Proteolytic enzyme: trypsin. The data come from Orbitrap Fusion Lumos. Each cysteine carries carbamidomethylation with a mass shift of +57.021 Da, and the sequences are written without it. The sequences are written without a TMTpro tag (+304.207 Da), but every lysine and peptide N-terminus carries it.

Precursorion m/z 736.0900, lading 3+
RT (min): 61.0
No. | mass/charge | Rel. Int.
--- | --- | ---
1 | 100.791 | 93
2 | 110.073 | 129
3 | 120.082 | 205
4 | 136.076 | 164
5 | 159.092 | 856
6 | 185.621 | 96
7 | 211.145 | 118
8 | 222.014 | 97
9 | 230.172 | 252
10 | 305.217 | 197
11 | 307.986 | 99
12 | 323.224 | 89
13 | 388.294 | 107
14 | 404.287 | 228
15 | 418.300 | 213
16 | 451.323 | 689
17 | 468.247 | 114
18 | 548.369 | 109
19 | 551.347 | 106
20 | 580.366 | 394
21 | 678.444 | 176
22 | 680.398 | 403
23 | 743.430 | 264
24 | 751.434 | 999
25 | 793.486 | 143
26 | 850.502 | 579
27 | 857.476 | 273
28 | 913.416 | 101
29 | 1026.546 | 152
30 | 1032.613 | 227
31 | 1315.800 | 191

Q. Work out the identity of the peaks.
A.
451.323 → y1+ +K
580.366 → y2+ +E
743.430 → y3+ +Y
857.476 → y4+ +N
404.287 → b1+ +V
551.347 → b2+ +F
680.398 → b3+ +E
751.434 → b4+ +A
850.502 → b5+ +V
1032.613 → b7-H2O+
120.082 → imm(F)
136.076 → imm(Y)
159.092 → imm(W)
305.217 → whole tag

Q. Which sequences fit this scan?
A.
1) VFEAVISWINYEK (high)

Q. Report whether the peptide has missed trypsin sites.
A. The peptide contains none.

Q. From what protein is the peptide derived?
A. Kelch-like protein 3 (Klhl3, E0CZ16), residues 213 to 225.

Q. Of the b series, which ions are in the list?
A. b1, b2, b3, b4 and b5.

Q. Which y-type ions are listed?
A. y1, y2, y3 and y4.